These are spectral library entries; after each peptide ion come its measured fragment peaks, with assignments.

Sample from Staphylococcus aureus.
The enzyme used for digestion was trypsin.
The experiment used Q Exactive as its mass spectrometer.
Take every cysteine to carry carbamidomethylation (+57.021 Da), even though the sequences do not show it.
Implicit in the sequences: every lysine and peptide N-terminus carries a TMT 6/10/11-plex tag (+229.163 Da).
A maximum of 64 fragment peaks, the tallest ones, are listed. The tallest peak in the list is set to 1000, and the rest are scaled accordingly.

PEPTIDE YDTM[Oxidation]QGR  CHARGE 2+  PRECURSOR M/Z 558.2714
101.071 : 22 [imm. Q]
112.087 : 26 [imm. R-NH3]
115.087 : 12
116.071 : 13
158.092 : 53 [y1-NH3]
175.119 : 57 [y1]
215.114 : 22 [y2-NH3]
230.170 : 89 [cleaved tag]
232.140 : 11 [y2]
326.146 : 16
337.671 : 12
343.172 : 16 [y3-NH3]
360.199 : 14 [y3]
365.239 : 127 [a1]
393.233 : 28 [b1]
417.220 : 88
436.276 : 15
443.236 : 10 [y4-CH4SO]
501.241 : 43
525.289 : 20
544.284 : 132 [y5-CH4SO]
581.313 : 25 [a3]
591.297 : 13 [b3-H2O]
608.281 : 16 [y5]
609.308 : 69 [b3]
659.311 : 36 [y6-CH4SO]
692.345 : 56 [b4-CH4SO]
756.343 : 13 [b4]
792.408 : 11
820.403 : 36 [b5-CH4SO]
822.374 : 35
876.384 : 11
877.433 : 21
893.411 : 69
966.484 : 64
994.517 : 14
1007.510 : 26
1015.514 : 126
1033.526 : 21
1051.537 : 1000
1097.524 : 17
1100.512 : 32
P(correct): 99%

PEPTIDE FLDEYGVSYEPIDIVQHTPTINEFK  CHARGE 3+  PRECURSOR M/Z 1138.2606
101.071 : 45 [imm. Q]
110.071 : 611 [imm. H]
136.075 : 353 [imm. Y]
183.149 : 142 [int(PI-CO)]
193.108 : 44
195.087 : 51
201.123 : 43 [int(LD-CO)]
211.118 : 44 [int(HT-CO)]
211.144 : 76 [int(PI)]
221.103 : 85 [int(HT-H2O)]
223.107 : 85 [int(SY-CO)]
226.118 : 47
229.118 : 80 [int(LD)]
230.170 : 409 [cleaved tag]
239.113 : 210 [int(HT)]
248.114 : 48
249.098 : 97
251.102 : 90 [int(SY)]
266.124 : 106 [int(QH)]
293.112 : 58 [int(EY)]
326.170 : 827 [int(PID)]
349.161 : 43 [int(QHT-H2O)]
349.243 : 71 [a1]
365.193 : 43 [int(VQH)]
367.172 : 52 [int(QHT)]
376.275 : 292 [y1]
377.238 : 199 [b1]
380.144 : 81 [int(SYE)]
411.259 : 119
437.202 : 83
439.254 : 166 [int(PIDI)]
455.212 : 52 [int(EPID)]
490.322 : 121 [b2]
523.343 : 325 [y2]
538.322 : 62 [int(PIDIV)]
605.348 : 515 [b3]
652.385 : 143 [y3]
666.382 : 41 [int(PIDIVQ)]
734.391 : 306 [b4]
766.428 : 337 [y4]
869.460 : 61 [a5]
879.513 : 109 [y5]
897.454 : 222 [b5]
954.475 : 404 [b6]
980.559 : 72 [y6]
1025.550 : 89 [a7]
1053.544 : 455 [b7]
1059.602 : 54 [y7-H2O]
1077.611 : 1000 [y7]
1122.565 : 230 [b8-H2O]
1134.633 : 53
1140.576 : 273 [b8]
1178.660 : 275 [y8]
1285.628 : 129 [b9-H2O]
1297.708 : 188 [y9-H2O]
1303.640 : 91 [b9]
1315.719 : 156 [y9]
1408.745 : 56
1425.768 : 49 [y10-H2O]
1426.756 : 57 [y10-NH3]
1432.680 : 442 [b10]
1757.846 : 67 [b13]
2192.131 : 42
3395.756 : 43
P(correct): 99%

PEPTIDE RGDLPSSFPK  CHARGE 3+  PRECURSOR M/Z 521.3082
103.054 : 11
120.081 : 375 [imm. F]
157.097 : 17 [int(PS-CO)]
167.081 : 13 [int(PS-H2O)]
185.092 : 16 [int(PS)]
207.113 : 34
208.152 : 11
236.103 : 12
254.113 : 23 [int(PSS-H2O)]
272.124 : 12 [int(PSS)]
279.161 : 19
298.175 : 10 [int(LPS)]
315.202 : 22
344.249 : 14
376.275 : 232 [y1]
386.273 : 21 [b1]
459.333 : 128
460.319 : 10
472.324 : 23
473.328 : 1000 [y2]
486.334 : 102
540.308 : 14 [b3-H2O]
541.292 : 109 [b3-NH3]
558.319 : 732 [b3]
620.396 : 72 [y3]
626.381 : 12
643.409 : 18 [a4]
654.376 : 123 [b4-NH3]
655.371 : 12
671.403 : 129 [b4]
707.428 : 60 [y4]
768.455 : 79 [b5]
794.460 : 57 [y5]
825.476 : 14
827.493 : 82 [a6]
837.477 : 48 [b6-H2O]
855.487 : 125 [b6]
884.515 : 15
891.513 : 45 [y6]
894.499 : 19
896.514 : 41
906.497 : 36
907.482 : 22
912.508 : 43
914.525 : 202 [a7]
924.509 : 185 [b7-H2O]
942.520 : 204 [b7]
1004.596 : 20 [y7]
1043.583 : 10
1061.593 : 197 [a8]
1071.577 : 24 [b8-H2O]
1089.588 : 59 [b8]
1403.782 : 25
1543.899 : 13
P(correct): 99%